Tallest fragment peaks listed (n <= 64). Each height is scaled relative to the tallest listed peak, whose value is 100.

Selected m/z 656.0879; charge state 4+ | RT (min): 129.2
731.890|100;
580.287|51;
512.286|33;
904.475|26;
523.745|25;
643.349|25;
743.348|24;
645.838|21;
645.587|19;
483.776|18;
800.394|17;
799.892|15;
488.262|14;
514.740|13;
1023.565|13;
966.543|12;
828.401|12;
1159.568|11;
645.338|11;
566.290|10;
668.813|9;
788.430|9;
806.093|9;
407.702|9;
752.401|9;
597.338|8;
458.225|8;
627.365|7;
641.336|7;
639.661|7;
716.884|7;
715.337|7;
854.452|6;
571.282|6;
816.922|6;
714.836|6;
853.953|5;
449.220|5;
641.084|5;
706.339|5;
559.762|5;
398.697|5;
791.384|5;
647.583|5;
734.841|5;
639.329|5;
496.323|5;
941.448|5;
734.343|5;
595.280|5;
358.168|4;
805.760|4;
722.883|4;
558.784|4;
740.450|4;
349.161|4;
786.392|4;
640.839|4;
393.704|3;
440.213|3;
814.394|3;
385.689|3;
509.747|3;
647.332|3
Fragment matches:
- y14++, 731.890
- b10++, 580.287
- y9++, 512.286
- y17++, 904.475
- b9++, 523.745
- b14++, 743.348
- y8++, 483.776
- b15++ iso1, 800.394
- b15++, 799.892
- y14+++, 488.262
- b9-H2O++, 514.740
- y9, 1023.565
- y8, 966.543
- b16++, 828.401
- b10, 1159.568
- y15++, 788.430
- y23+++ iso1, 806.093
- b7++, 407.702
- y11++, 597.338
- b8++, 458.225
- y5, 627.365
- b13++ iso1, 715.337
- y16++ iso1, 854.452
- b10-H2O++, 571.282
- b13++, 714.836
- y16++, 853.953
- b8-H2O++, 449.220
- b7-H2O++, 398.697
- b15-NH3++, 791.384
- b14-NH3++, 734.841
- y4, 496.323
- b18++, 941.448
- b14-H2O++, 734.343
- b6++, 358.168
- y23+++, 805.760
- y14-H2O++, 722.883
- y6, 740.450
- b6-H2O++, 349.161
- internal PGDGI, 440.213
- b7, 814.394
Match: [+43.0058]-YGGRHTVTMIPGDGIGPELMLHVK [0.55]

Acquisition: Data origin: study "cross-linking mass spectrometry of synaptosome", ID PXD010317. The sample was prepared from Mus musculus. Experimental condition: run type: fraction series; strain: C57BL/6; material: hippocampus; extract: synaptosome fraction; treatment: DSSO cross-linking; fraction: SCX fraction 18. Digestion of the proteins employed trypsin. The fragmentation method was CID, and the measurements were made on LTQ Orbitrap Elite.